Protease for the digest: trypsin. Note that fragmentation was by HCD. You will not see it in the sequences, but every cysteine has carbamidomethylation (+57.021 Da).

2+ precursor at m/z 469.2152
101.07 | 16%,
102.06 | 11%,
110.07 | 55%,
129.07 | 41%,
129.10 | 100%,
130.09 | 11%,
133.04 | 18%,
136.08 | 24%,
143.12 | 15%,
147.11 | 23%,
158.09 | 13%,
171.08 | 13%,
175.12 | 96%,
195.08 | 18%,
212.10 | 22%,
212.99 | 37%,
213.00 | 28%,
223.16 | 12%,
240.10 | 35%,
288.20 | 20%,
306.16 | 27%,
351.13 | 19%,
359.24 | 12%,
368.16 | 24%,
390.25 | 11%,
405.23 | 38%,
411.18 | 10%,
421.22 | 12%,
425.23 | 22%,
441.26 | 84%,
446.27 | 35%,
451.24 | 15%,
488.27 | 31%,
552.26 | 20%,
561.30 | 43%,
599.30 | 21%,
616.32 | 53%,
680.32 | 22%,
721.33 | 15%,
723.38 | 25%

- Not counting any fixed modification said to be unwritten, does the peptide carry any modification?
  Yes, it bears oxidation on M4.

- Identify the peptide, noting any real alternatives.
  EQQM(ox)VMR
Confidence in the match: 0.95

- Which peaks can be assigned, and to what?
  101.07	Imm-Q
102.06	a1
158.09	y1-NH3
175.12	y1
240.10	b2-H2O
306.16	y2
368.16	b3-H2O
405.23	y3
488.27	y4-CH4SO
552.26	y4
616.32	y5-CH4SO
680.32	y5

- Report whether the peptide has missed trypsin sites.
  Missed cleavages: none.

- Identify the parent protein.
  Protein transport protein Sec61 subunit alpha-like 2 (sec61al2, Q90YL4, Danio rerio), residues 396 to 402; number of other genes with the same peptide: 4.